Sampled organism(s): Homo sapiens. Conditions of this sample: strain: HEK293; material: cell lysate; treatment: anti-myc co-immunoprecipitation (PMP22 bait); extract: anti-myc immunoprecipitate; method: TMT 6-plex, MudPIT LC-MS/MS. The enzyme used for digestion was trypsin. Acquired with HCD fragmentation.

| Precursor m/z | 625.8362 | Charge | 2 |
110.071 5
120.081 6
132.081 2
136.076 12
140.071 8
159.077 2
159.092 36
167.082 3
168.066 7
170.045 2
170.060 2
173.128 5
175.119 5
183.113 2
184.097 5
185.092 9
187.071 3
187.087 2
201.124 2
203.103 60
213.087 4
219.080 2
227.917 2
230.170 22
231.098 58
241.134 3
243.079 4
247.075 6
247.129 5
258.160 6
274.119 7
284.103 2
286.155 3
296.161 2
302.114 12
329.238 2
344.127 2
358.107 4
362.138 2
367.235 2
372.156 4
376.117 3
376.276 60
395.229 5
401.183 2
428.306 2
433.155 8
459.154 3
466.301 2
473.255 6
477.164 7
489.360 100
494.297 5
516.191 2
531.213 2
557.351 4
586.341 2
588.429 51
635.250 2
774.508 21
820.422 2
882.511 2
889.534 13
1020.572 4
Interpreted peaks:
  376.276 y1
  489.360 y2
  588.429 y3
  774.508 y4
  889.534 y5
  1020.572 y6
  231.098 b2
  362.138 b3
  477.164 b4
  213.087 b2-18
  344.127 b3-18
  459.154 b4-18
  203.103 a2
  219.080 internal MD-28
  247.075 internal MD
  258.160 internal WV-28
  274.119 internal DW-28
  286.155 internal WV
  302.114 internal DW
  358.107 internal EMD-18
  376.117 internal EMD
  401.183 internal DWV
  433.155 internal MDW
  159.092 immonium W
  230.170 cleaved tag
Peptide candidates:
1. TEMDWVLK[TMT6plex] (0.99)
PTMs: a TMT 6/10/11-plex tag on K8
Chemical formula: C54[13C]4H92N11[15N]O16S
Mass error: -0.1 ppm
Cleavages seen: 6 of 7
Protein's organism: Homo sapiens
Observed mass: 1249.658 Da
Order not shown by the fragments: T1-E2